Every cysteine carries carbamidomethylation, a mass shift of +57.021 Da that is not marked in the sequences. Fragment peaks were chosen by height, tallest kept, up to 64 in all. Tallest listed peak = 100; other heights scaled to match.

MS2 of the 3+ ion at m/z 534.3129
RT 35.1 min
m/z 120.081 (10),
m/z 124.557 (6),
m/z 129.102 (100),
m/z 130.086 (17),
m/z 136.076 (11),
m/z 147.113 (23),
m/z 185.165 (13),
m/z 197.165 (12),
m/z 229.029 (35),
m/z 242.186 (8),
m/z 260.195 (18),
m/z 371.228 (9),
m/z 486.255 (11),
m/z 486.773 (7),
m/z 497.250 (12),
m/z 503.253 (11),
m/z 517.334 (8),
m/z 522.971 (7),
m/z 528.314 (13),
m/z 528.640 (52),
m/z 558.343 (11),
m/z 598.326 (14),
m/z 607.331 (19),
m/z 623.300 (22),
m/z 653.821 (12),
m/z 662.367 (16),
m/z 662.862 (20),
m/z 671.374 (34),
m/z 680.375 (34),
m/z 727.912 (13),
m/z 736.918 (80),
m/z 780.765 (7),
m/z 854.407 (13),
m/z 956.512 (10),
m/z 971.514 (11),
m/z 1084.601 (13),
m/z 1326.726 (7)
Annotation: 147.113 y1 +K; 260.195 y2 +L; 517.334 y4 +KE; 558.343 y9²⁺; 680.375 y11²⁺ +ED; 736.918 y12²⁺ +L; 242.186 b2 +KL; 371.228 b3 +E; 486.255 b4 +D; 971.514 b8; 1084.601 b9 +I; 671.374 b11²⁺ +KE; 727.912 b12²⁺ +L; 129.102 y1-H2O; 130.086 y1-NH3; 662.367 b11-H2O²⁺; 662.862 b11-NH3²⁺; 528.314 parent-H2O³⁺; 528.640 parent-NH3³⁺
Proposed peptide: KLEDRETVIKELK (99%)
Modified residues: none
Elemental formula: C70H125N19O23
Calculated monoisotopic mass: 1599.9196 Da
Backbone bonds with an ion: 8 of 12
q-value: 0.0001
Protein match: Dynactin subunit 1 (DCTN1, Q14203)
Protein's organism: Homo sapiens
Order taken from the database: R5-V8, K10-E11

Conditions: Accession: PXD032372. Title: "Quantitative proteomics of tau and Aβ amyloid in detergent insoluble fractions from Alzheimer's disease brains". Material from Homo sapiens was analysed. The peptides come from proteins digested with Lys-N. The mass spectrometer used was Orbitrap Eclipse, with HCD as the fragmentation method.